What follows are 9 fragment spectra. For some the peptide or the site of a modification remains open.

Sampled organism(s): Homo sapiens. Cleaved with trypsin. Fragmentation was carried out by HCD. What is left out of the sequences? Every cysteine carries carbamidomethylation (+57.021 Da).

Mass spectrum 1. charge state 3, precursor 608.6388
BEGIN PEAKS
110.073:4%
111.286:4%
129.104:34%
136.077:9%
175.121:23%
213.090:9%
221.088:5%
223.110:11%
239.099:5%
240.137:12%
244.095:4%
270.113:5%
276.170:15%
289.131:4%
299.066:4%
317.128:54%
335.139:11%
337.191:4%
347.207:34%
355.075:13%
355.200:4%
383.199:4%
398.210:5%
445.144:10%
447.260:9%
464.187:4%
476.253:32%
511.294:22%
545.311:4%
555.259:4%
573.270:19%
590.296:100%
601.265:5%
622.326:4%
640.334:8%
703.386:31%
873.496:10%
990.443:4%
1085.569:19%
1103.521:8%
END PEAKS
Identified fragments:
y1 +R	175.121
y2 +T	276.170
y3 +A	347.207
y4 +E	476.253
y5 +N	590.296
y6 +I	703.386
y8 +GL	873.496
y10 +PD	1085.569
y5-NH3	573.270
int(PD)	213.090
int(NE)	244.095
int(PDG)	270.113
int(EKP-H2O)	337.191
int(EKP)	355.200
int(PDGL)	383.199
int(KPDG)	398.210
imm H	110.073
Best hit: HLTEEKPDGLINEATR isolated at M+1 - toss-up

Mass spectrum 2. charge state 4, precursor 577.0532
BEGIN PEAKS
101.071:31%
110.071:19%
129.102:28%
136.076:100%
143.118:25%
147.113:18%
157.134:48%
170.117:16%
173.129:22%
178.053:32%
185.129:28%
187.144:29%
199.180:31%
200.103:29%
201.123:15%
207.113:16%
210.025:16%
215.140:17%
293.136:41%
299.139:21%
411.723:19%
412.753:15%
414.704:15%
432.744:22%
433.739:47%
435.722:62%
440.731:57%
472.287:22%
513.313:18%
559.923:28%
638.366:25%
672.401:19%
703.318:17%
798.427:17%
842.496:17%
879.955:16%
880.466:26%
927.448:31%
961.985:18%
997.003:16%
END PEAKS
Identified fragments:
y1 +K	147.113
y6	638.366
y14 2+	798.427
y15 2+ +Y	879.955
y17 2+ +AY	997.003
b2 +LA	185.129
y1-H2O	129.102
a2	157.134
imm Q	101.071
imm H	110.071
imm Y	136.076
Best hit: LAQAYYESTRKENLPISGHK - very likely
Calculated mass: 2304.1862 Da
Bond coverage: 6 of 19
Protein's organism: Homo sapiens
Order not shown by the fragments: L1-A2, A4-Y5, E7-L14, P15-H19

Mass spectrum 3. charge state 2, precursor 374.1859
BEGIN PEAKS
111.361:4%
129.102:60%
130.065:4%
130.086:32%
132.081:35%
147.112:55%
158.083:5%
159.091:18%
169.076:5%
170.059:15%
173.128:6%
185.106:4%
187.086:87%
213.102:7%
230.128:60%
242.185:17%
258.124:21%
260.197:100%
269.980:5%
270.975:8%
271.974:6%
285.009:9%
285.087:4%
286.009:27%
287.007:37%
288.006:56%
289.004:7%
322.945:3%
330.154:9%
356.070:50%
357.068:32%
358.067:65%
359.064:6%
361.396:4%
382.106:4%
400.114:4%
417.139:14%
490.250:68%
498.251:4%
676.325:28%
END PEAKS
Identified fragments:
y1 +K	147.112
y2 +I	260.197
y4 +N[+0.9840]D	490.250
y5 +W	676.325
b2 +AW	258.124
y1-H2O	129.102
y1-NH3	130.086
y2-H2O	242.185
y5-NH3 2+	330.154
a2	230.128
int(WN[+0.9840]D)	417.139
imm W	159.091
Best hit: AWN[+0.9840]DIK - near certain
Calculated mass: 746.3599 Da
Bond coverage: 4 of 5
Protein's organism: Homo sapiens
Order not shown by the fragments: N3-D4

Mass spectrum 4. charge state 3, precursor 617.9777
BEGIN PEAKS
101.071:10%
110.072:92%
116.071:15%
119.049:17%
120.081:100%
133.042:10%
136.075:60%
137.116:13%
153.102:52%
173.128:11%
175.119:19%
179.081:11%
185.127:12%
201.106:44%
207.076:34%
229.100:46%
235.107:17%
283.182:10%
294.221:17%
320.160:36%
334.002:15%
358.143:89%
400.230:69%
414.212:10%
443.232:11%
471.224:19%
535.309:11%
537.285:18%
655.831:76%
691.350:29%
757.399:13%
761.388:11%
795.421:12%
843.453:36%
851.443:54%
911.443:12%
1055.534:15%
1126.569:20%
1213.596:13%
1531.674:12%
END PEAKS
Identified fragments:
y1 +R	175.119
y4 +PGA	400.230
y5 +H	537.285
y9	851.443
y11 +GF	1055.534
y12 +A	1126.569
y13 +S	1213.596
y14 2+ +P	655.831
y15 2+ +A	691.350
b2 +PM	229.100
b3 +E	358.143
b4 +I	471.224
a2	201.106
a4	443.232
int(IA)	185.127
imm H	110.072
imm F	120.081
Best hit: PMEIAPSAGFGGSLHPGAR - near certain
Calculated mass: 1850.9098 Da
Bond coverage: 11 of 18
Protein's organism: Homo sapiens
Order not shown by the fragments: P1-M2, G9-F10, G11-L14, P16-A18

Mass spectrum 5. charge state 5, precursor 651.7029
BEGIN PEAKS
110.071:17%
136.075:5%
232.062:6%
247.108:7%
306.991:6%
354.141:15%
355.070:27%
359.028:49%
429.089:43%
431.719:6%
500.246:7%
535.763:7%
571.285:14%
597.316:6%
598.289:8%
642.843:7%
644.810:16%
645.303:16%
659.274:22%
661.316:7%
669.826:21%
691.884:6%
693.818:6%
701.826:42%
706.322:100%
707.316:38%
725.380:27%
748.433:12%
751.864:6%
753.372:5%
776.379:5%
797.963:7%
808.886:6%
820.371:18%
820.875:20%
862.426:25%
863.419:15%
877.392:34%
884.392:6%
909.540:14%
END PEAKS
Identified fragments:
y5	597.316
y7 +GA	725.380
y8 +H	862.426
y8 2+	431.719
y9 2+ +H	500.246
y10 2+ +A	535.763
y11 2+ +A	571.285
y12 2+ +M[+15.9949]	644.810
y13 2+ +N	701.826
b3 +SEH	354.141
b6 +YAA	659.274
b8 +PQ	884.392
b13 2+	706.322
b15 2+ +PM	820.371
b16 2+ +N	877.392
y13-CH4SO 2+	669.826
imm H	110.071
imm Y	136.075
b15 2+ iso1	820.875
Best hit: SEHYAAPQLHGYGPMNVNM[+15.9949]AAHHGAGAFFR - very likely
Calculated mass: 3253.4723 Da
Bond coverage: 14 of 29
Protein's organism: Homo sapiens
Order not shown by the fragments: S1-H3, Y4-A6, P7-Q8, L9-G13, P14-M15, G24-A25, G26-R30

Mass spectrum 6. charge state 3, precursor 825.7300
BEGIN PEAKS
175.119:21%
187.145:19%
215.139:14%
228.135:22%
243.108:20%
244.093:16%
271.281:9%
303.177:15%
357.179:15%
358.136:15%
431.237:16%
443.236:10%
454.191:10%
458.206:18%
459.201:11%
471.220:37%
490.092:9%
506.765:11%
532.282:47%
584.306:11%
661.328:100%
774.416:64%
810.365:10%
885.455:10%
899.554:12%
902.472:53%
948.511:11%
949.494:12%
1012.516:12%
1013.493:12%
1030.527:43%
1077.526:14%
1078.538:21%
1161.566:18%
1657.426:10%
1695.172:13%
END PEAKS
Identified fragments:
y1 +R	175.119
y2 +Q	303.177
y3 +Q	431.237
y4 +T	532.282
y5 +E	661.328
y6 +I	774.416
y7 +Q	902.472
y8 +Q	1030.527
y9 +M	1161.566
b2 +IN	228.135
b4 +NE	471.220
b5 +I	584.306
y8-H2O	1012.516
y8-H2O 2+	506.765
b4-NH3	454.191
b7-NH3	810.365
int(NQ)	243.108
int(NE)	244.093
int(NEI)	357.179
int(NNE)	358.136
Best hit: INNEIDQLMNQMQQIETQQR isolated at M+1 - very likely
Calculated mass: 2473.1690 Da
Bond coverage: 12 of 19
Protein's organism: Homo sapiens
Order not shown by the fragments: I1-N2, N3-E4, D6-Q11

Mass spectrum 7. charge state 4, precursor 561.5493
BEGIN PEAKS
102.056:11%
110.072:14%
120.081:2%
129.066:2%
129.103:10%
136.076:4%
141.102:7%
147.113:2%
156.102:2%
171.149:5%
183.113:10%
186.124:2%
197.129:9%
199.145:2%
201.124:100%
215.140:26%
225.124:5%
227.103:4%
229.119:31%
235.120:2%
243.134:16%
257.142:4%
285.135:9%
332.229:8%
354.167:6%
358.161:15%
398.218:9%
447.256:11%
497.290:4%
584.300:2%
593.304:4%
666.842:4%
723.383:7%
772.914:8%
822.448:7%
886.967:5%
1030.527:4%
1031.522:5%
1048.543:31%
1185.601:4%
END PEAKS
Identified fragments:
y1 +K	147.113
y3 +GK	332.229
y4 +N[+0.9840]	447.256
y9	1048.543
y10 +H	1185.601
y10 2+	593.304
y11 2+ +F	666.842
y12 2+ +L	723.383
y13 2+ +V	772.914
y14 2+ +V	822.448
y15 2+ +E	886.967
b2 +DL	229.119
b3 +E	358.161
y1-H2O	129.103
y9-NH3	1031.522
a2	201.124
int(VV-CO)	171.149
int(GK)	186.124
int(VV)	199.145
int(LE-CO)	215.140
int(LE-H2O)	225.124
int(HP)	235.120
int(LE)	243.134
int(FH-CO)	257.142
int(FH)	285.135
int(LFH)	398.218
int(VLFH)	497.290
imm E	102.056
imm H	110.072
imm F	120.081
imm Y	136.076
Best hit: DLEIEVVLFHPNYNIN[+0.9840]GKK - near certain
Calculated mass: 2242.1634 Da
Bond coverage: 12 of 18
Protein's organism: Homo sapiens
Order not shown by the fragments: D1-L2, P11-I15, G17-K18

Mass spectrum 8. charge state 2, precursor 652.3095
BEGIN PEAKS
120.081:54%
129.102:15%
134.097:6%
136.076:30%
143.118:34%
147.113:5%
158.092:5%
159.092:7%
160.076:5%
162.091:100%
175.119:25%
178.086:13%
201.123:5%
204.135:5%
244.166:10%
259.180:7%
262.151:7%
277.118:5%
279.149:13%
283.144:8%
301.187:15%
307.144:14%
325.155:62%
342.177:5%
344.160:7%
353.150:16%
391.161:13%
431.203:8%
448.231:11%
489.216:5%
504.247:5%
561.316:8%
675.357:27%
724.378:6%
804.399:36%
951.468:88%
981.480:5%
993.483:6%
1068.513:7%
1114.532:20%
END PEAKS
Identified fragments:
y1 +R	175.119
y2 +S	262.151
y3 +W	448.231
y4 +L	561.316
y5 +N	675.357
y6 +E	804.399
y7 +F	951.468
y8 +Y	1114.532
b2 +[+42.0106]-FY	353.150
y1-NH3	158.092
y3-NH3	431.203
a1	162.091
a2	325.155
int(FE)	277.118
int(FEN)	391.161
int(FENL)	504.247
imm F	120.081
imm Y	136.076
imm W	159.092
Best hit: [+42.0106]-FYFENLWSR - near certain
Calculated mass: 1302.6033 Da
Bond coverage: 8 of 8
Protein's organism: Homo sapiens
Order not shown by the fragments: none

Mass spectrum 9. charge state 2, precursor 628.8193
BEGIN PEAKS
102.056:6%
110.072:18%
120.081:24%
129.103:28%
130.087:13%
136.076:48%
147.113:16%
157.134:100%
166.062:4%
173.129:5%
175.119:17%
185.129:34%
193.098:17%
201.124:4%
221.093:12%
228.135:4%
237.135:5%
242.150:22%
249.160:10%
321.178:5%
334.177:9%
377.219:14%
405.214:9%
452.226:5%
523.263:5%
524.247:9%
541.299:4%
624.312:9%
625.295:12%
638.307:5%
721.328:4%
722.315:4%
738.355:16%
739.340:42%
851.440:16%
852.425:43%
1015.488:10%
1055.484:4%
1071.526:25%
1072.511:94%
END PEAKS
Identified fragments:
y1 +R	175.119
y4 +GYQ[+0.9840]	524.247
y5 +T	625.295
y6 +N	739.340
y7 +L	852.425
y8 +Y	1015.488
y9 +G	1072.511
b2 +AI	185.129
b3 +G	242.150
b4 +Y	405.214
y6-H2O	721.328
y6-NH3	722.315
y9-NH3	1055.484
a2	157.134
a4	377.219
int(GY-CO)	193.098
int(GY)	221.093
int(LN)	228.135
int(IGY)	334.177
imm Y	136.076
Best hit: AIGYLNTGYQ[+0.9840]R - likely or AIGYLN[+0.9840]TGYQR - long shot
Protein's organism: Homo sapiens